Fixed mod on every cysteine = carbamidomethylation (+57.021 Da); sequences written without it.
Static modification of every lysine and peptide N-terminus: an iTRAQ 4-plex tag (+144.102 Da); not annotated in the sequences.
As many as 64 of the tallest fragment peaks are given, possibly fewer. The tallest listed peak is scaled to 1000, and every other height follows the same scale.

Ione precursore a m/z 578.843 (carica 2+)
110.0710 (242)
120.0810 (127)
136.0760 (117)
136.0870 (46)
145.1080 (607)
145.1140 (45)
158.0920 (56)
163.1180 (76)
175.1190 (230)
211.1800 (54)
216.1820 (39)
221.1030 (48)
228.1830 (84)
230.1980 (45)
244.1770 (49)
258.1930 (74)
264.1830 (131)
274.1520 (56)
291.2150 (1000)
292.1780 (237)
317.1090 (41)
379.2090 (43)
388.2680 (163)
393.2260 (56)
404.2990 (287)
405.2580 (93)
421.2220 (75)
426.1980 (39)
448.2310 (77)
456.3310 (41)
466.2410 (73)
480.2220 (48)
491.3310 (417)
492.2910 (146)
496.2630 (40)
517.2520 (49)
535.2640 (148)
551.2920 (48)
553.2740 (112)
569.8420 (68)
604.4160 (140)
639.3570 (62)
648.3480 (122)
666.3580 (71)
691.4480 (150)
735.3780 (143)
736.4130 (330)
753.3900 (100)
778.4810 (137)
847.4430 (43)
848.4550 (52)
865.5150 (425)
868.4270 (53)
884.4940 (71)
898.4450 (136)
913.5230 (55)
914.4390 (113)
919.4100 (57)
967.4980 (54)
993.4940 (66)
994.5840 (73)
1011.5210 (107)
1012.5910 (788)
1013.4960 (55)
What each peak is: y(1)+ 291.2150, y(2)+ 404.2990, y(3)+ 491.3310, y(4)+ 604.4160, y(5)+ 691.4480, y(6)+ 778.4810, y(7)+ 865.5150, b(1)+ 292.1780, b(2)+ 379.2090, b(3)+ 466.2410, b(4)+ 553.2740, b(5)+ 666.3580, b(6)+ 753.3900, b(3)-H2O+ 448.2310, b(4)-H2O+ 535.2640, b(5)-H2O+ 648.3480, b(6)-H2O+ 735.3780, a(1)+ 264.1830, precursor-H2O++ 569.8420, immonium F 120.0810, whole tag 145.1080
Possible identities:
1. FSSSLSIK (confident, 99%)
Molecular formula: C47[13C]6H89N11[15N]2O15; Calculated mass: 1155.6743 Da; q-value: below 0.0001; Source protein: Dynein axonemal heavy chain 3 (Dnah3, Q8BW94); Organism: Mus musculus

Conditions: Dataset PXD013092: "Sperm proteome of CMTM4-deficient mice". The sample comes from Mus musculus. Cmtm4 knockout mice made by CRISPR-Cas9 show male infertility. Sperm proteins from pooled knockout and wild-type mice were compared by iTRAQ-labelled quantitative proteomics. Sample conditions: material: sperm; itraq mix: Cmtm4 knockout and wild type. The enzyme used for digestion was trypsin. Measurements were performed with Q Exactive as the instrument.